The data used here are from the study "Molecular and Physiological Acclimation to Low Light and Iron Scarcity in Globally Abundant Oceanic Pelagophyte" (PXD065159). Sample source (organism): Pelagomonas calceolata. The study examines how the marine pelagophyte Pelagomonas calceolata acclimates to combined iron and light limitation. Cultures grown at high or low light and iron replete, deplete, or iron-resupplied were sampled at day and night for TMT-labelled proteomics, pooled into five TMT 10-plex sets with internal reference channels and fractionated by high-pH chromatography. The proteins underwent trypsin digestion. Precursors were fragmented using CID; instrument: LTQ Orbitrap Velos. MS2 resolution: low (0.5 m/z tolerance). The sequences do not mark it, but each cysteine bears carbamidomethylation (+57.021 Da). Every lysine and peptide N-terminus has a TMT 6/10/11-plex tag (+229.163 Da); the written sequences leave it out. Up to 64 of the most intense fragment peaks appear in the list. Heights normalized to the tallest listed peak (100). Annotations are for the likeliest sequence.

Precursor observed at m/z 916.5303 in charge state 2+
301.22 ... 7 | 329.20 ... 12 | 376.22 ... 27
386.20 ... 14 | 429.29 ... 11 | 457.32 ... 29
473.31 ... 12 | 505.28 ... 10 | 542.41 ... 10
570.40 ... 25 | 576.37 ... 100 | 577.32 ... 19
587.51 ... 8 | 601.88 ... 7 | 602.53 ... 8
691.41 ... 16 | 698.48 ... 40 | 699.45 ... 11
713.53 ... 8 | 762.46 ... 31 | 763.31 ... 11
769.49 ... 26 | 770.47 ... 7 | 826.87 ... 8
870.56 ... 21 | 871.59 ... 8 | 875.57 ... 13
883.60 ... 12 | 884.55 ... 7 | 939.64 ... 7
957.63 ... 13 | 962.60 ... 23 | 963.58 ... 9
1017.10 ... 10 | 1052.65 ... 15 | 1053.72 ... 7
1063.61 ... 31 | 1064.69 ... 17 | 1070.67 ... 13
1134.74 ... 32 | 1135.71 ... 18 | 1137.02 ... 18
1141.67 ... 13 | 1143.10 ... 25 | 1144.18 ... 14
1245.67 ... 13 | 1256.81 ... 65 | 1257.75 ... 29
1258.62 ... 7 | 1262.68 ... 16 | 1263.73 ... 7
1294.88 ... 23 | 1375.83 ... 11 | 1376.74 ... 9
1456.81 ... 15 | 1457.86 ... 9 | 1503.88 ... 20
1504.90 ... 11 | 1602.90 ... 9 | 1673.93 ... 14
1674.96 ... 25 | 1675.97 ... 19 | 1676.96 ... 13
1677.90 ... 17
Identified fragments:
y3	576.37
b11	1256.81
b5	698.48
y9	1134.74
y5	762.46
y8	1063.61
b3	457.32
b11 isotope	1257.75
y1	376.22
b6	769.49
b4	570.40
y7	962.60
b7	870.56
y13	1503.88
y3 isotope	577.32
y9 isotope	1135.71
y8 isotope	1064.69
y4	691.41
y10	1262.68
b9-H2O	1052.65
b13	1456.81
b2	386.20
y6	875.57
b8	957.63
y10-NH3	1245.67
b10	1141.67
b9	1070.67
b1	329.20
y11	1375.83
y5 isotope	763.31
a3	429.29
y13 isotope	1504.90
b5 isotope	699.45
a4	542.41
y2	505.28
b13 isotope	1457.86
y7 isotope	963.58
y11 isotope	1376.74
b7 isotope	871.59
y10 isotope	1263.73
b6 isotope	770.47
b8-H2O	939.64
a1	301.22
Sequence: VGALQATSLADAEK
Conf.: confident, 99%
Chemical formula: C74[13C]8H140N18[15N]2O26
Calculated monoisotopic mass: 1831.0457 Da
Error: +0.2 ppm
Matched intensity: 76%
Cleavages seen: 13 of 13
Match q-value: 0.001
Neutral mass: 1831.046 Da
Order taken from the database: none